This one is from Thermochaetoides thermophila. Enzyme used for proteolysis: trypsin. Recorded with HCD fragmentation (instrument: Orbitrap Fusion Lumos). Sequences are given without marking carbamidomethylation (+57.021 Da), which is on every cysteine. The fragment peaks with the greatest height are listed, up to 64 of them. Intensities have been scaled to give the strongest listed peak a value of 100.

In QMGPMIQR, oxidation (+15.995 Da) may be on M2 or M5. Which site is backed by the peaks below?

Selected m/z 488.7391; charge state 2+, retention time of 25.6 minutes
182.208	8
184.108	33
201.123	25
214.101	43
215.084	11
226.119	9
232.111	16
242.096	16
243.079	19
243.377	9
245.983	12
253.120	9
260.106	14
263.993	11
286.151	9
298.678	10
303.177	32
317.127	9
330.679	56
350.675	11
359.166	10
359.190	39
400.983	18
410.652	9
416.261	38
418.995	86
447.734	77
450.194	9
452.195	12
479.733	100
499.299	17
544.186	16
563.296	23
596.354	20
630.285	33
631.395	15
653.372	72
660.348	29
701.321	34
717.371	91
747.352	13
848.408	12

Modification site M5, peptide QMGPM[Oxidation]IQR. y5++ at 330.679, y6++ at 359.190 and y6+ at 717.371: consistent with M5, not with M2.

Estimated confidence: 99%
Fragment assignments: {"232.111": "a2+", "242.096": "b2-H2O+", "243.079": "b2-NH3+", "260.106": "b2+", "286.151": "y2-NH3+", "298.678": "y5-CH4SO++", "303.177": "y2+", "317.127": "b3+", "330.679": "y5++", "350.675": "y6-NH3++", "359.190": "y6++", "416.261": "y3+", "479.733": "prec-H2O++", "499.299": "y4-CH4SO+", "544.186": "b5-NH3+", "563.296": "y4+", "596.354": "y5-CH4SO+", "653.372": "y6-CH4SO+", "660.348": "y5+", "717.371": "y6+", "848.408": "y7+"}